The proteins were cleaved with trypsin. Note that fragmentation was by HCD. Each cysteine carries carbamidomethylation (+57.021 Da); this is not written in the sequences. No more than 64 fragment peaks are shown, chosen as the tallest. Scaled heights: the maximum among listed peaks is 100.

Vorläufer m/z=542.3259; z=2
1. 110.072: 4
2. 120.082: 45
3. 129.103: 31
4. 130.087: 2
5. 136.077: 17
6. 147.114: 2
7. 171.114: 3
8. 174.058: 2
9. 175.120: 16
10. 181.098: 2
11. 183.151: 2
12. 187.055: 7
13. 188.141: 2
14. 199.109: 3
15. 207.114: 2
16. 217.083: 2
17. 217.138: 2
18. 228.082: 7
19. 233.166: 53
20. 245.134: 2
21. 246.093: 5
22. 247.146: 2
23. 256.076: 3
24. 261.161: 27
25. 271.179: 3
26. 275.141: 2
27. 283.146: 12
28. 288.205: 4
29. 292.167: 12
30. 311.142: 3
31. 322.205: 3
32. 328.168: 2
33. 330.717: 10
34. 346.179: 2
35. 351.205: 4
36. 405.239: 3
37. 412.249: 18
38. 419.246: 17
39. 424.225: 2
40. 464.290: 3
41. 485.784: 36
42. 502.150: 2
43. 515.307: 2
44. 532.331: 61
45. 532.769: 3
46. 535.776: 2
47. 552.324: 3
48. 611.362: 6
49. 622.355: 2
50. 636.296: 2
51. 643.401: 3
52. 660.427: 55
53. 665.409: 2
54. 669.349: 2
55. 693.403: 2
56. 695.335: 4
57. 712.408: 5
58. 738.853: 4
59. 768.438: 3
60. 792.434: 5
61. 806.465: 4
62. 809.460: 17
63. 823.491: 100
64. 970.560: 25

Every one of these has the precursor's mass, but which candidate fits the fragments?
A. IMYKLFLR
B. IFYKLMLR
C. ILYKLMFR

IFYKLMLR, listed as B.

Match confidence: 99%
Matched peaks: 120.082 imm F; 136.077 imm Y; 175.120 y(1); 217.138 int(LM-CO); 233.166 a(2); 245.134 int(LM); 261.161 b(2); 271.179 y(2)-NH3; 283.146 int(FY-CO); 288.205 y(2); 292.167 int(YK); 311.142 int(FY); 322.205 y(5)-NH3^2; 330.717 y(5)^2; 412.249 y(6)^2; 419.246 y(3); 424.225 b(3); 485.784 y(7)^2; 515.307 y(4)-NH3; 532.331 y(4); 552.324 b(4); 643.401 y(5)-NH3; 660.427 y(5); 665.409 b(5); 806.465 y(6)-NH3; 823.491 y(6); 970.560 y(7)